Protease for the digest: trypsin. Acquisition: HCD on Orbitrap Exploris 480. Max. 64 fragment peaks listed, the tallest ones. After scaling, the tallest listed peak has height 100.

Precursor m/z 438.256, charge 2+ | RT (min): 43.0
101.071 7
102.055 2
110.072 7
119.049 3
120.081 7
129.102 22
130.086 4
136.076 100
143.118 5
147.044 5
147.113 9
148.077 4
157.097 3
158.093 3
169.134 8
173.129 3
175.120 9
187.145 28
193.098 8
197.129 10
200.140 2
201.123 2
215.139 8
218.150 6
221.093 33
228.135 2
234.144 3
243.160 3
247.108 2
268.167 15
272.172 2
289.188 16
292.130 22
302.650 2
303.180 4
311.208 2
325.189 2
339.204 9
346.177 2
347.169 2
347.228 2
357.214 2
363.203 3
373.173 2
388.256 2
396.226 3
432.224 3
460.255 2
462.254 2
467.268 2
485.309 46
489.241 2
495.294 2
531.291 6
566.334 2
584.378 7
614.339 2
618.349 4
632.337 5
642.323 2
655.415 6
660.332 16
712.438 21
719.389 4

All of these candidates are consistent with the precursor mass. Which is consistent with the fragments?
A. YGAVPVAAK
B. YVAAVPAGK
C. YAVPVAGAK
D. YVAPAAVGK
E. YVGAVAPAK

Answer: A

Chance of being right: 99%
Peak identities: y(1) 147.113, y(2) 218.150, y(3) 289.188, y(4) 388.256, y(5) 485.309, y(5)^2 243.160, y(6) 584.378, y(7) 655.415, y(8) 712.438, b(2) 221.093, b(3) 292.130, y(1)-H2O 129.102, y(1)-NH3 130.086, y(2)-H2O 200.140, y(2)-NH3 201.123, a(2) 193.098, int. VP-CO 169.134, int. VP 197.129, int. GAV 228.135, int. AVP 268.167, int. GAVP 325.189, int. PVAA 339.204, Y immonium 136.076